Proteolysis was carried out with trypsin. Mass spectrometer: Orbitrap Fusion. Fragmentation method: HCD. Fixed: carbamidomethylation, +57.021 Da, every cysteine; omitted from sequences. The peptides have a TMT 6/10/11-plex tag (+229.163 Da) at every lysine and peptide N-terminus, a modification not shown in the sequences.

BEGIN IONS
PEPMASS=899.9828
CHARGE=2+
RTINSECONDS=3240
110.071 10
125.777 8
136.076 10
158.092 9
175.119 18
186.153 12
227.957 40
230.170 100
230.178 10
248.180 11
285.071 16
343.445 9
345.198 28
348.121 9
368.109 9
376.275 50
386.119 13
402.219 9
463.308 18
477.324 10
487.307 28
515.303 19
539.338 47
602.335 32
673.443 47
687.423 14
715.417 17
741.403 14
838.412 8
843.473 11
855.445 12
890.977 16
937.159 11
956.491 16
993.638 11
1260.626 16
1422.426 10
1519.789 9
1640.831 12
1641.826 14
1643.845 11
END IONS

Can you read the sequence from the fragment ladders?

Precursor m/z 899.9828, charge 2+, neutral mass 1797.951 Da.

y series, C-terminal residue first, counted from water plus a proton (19.018):
y1 376.275: +357.257 = K(+229.16)
y2 539.338: +163.063 = Y
y4 741.403: +202.065 = a gap that could be A + M, or D + S
y5 855.445: +114.042 = N
y6 956.491: +101.046 = T
Gap between the last y ion and the whole peptide (MH+): 842.47 = an open gap

The b series is read from the N-terminus and starts from a proton (1.007):
b1 345.198: +344.191 = D with the terminal +229.16
b2 402.219: +57.021 = G
b3 515.303: +113.084 = L/I
b4 602.335: +87.032 = S
b5 715.417: +113.082 = L/I
b6 843.473: +128.056 = Q
b 1260.626: +417.153 = an open gap
Difference between MH+ less water and the last b ion: 520.32 = a gap that could be K(+229.16) + Y

Result: DGLSLQTN[gap 202.065]YK, incomplete where a mass is shown. Read L as L or I.

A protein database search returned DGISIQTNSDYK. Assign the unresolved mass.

202.065 = SD (calculated 202.059)
The peptide's calculated mass is 1797.951 Da.

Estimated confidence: confident, 99%
Ions assigned:
376.275 y1
539.338 y2
741.403 y4
855.445 y5
956.491 y6
345.198 b1
402.219 b2
515.303 b3
602.335 b4
715.417 b5
843.473 b6
1260.626 b10
838.412 y5-NH3
487.307 a3
687.423 a5
890.977 precursor-H2O++
136.076 imm(Y)
230.170 tag ion